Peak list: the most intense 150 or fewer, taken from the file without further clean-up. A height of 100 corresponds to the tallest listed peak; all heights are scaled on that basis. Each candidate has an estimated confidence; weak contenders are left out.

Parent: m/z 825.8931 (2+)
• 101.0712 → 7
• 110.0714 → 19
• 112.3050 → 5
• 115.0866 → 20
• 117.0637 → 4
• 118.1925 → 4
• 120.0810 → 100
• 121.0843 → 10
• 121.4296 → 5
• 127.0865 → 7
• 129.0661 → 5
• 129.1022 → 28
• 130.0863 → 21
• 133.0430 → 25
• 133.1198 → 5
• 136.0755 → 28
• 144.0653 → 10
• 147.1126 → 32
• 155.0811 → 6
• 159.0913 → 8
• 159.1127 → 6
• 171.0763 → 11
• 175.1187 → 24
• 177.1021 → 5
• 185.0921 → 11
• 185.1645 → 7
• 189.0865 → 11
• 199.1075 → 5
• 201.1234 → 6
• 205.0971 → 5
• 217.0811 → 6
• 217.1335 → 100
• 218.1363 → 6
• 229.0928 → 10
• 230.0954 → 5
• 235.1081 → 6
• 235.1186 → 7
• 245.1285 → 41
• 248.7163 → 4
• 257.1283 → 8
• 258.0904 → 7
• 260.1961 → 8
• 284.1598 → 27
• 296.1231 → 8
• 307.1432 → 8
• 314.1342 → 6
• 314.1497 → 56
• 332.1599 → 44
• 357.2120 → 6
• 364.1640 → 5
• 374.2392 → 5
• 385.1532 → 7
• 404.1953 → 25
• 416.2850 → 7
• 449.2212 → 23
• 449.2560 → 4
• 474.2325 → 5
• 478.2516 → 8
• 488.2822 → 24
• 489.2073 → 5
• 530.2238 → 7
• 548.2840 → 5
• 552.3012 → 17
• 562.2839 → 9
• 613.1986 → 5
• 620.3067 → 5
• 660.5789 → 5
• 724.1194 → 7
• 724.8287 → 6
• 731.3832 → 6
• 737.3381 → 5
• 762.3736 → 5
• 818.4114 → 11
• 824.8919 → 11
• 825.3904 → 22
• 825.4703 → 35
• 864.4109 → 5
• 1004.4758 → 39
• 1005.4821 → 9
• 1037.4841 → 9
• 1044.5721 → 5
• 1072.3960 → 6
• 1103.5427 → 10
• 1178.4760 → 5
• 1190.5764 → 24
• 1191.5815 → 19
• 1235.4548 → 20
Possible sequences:
1. DTPFSVGESGWNNLK [almost certain, 99%]
Modifications: none
Monoisotopic mass: 1649.7686 Da
Share of listed intensity explained: 41%
Cleavages seen: 12 of 14
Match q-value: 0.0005
Order taken from the database: D1-T2, G10-W11
Fragment annotation: F immonium = 120.0810, F immonium M+1 = 121.0843, y_1-H2O = 129.1022, y_1-NH3 = 130.0863, y_1 = 147.1126, W immonium = 159.0913, a_2 = 189.0865, b_2 = 217.0811, y_2 = 260.1961, b_3-H2O = 296.1231, b_3 = 314.1342, int. PFS-H2O = 314.1497, int. PFS = 332.1599, y_3-NH3 = 357.2120, y_3 = 374.2392, y_8^2 = 474.2325, y_4 = 488.2822, b_5-H2O = 530.2238, y_6 = 731.3832, y_7 = 818.4114, y_9 = 1004.4758, y_9 M+1 = 1005.4821, y_10 = 1103.5427, y_11 = 1190.5764, y_11 M+1 = 1191.5815

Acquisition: Protein digestion was performed with trypsin. MS/MS acquired on Q Exactive.